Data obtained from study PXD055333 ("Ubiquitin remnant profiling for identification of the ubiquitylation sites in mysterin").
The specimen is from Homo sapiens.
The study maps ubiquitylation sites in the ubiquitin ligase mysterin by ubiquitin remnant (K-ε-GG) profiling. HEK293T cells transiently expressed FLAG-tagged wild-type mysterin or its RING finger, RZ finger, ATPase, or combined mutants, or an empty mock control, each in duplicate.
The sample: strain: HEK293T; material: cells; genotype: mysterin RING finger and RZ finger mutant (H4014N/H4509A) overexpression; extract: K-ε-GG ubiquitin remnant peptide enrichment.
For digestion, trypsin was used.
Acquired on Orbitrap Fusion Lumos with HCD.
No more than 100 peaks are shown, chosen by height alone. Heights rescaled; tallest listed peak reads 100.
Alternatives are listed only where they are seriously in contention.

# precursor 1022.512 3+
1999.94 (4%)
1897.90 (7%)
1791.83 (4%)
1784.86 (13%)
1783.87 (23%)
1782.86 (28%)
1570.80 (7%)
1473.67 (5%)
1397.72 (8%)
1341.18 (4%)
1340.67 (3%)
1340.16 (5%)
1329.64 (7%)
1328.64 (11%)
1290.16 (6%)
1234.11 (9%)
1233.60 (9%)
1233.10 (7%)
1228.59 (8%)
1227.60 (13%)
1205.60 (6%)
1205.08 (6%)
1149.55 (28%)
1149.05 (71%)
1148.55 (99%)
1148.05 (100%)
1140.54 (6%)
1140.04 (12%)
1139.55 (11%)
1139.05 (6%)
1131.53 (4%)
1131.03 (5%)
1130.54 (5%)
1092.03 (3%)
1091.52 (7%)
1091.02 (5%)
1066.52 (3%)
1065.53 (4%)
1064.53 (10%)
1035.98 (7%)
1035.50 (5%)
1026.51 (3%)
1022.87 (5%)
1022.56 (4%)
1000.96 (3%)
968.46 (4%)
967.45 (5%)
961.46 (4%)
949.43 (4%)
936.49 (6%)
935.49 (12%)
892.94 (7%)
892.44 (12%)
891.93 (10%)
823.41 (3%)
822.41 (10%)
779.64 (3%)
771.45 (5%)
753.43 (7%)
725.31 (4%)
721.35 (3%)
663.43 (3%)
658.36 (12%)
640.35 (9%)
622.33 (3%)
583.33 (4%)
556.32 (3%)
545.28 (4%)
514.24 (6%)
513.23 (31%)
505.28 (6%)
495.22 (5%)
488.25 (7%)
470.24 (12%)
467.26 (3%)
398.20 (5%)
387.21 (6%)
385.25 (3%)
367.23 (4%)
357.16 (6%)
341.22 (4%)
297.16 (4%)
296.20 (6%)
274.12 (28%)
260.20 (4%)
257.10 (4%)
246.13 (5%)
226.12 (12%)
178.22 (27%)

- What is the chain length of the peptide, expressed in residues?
  A total of 26 residues.

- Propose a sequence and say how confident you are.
  LC(+57.02)LTLGIPQATDPDK(+114.04)TYELTTDNMLK
Confidence in the match: 0.99
Lower-ranked matches: nothing close

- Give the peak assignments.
  226.12 -> internal PQ | 246.13 -> a2 | 260.20 -> y2 | 274.12 -> b2 | 297.16 -> internal PQA | 385.25 -> internal LTLG | 387.21 -> b3 | 398.20 -> internal PQAT | 470.24 -> b4-H2O | 488.25 -> b4 | 505.28 -> y4 | 513.23 -> internal PQATD | 514.24 -> internal PQATD iso1 | 583.33 -> b5-H2O | 640.35 -> b6-H2O | 658.36 -> b6 | 721.35 -> y6 | 753.43 -> b7-H2O | 771.45 -> b7 | 822.41 -> y7 | 823.41 -> y7 iso1 | 891.93 -> y14²⁺ | 892.44 -> y14²⁺ iso1 | 892.94 -> y14²⁺ iso2 | 935.49 -> y8 | 949.43 -> y15²⁺ | 1035.50 -> y17²⁺ | 1064.53 -> y9 | 1065.53 -> y9 iso1 | 1091.02 -> y18-NH3²⁺ | 1091.52 -> y18-NH3²⁺ iso1 | 1092.03 -> y18-NH3²⁺ iso2 | 1139.05 -> y19-H2O²⁺ | 1139.55 -> y19-NH3²⁺ | 1148.05 -> y19²⁺ | 1148.55 -> y19²⁺ iso1 | 1149.05 -> y19²⁺ iso2 | 1149.55 -> y19²⁺ iso3 | 1227.60 -> y10 | 1228.59 -> y10 iso1 | 1233.10 -> y21²⁺ | 1233.60 -> y21²⁺ iso1 | 1234.11 -> y21²⁺ iso2 | 1328.64 -> y11 | 1329.64 -> y11 iso1 | 1340.16 -> y23²⁺ | 1340.67 -> y23²⁺ iso1 | 1341.18 -> y23²⁺ iso2 | 1570.80 -> y12 | 1782.86 -> y14 | 1783.87 -> y14 iso1 | 1784.86 -> y14 iso2 | 1897.90 -> y15

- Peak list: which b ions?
  b2, b3, b4, b6 and b7.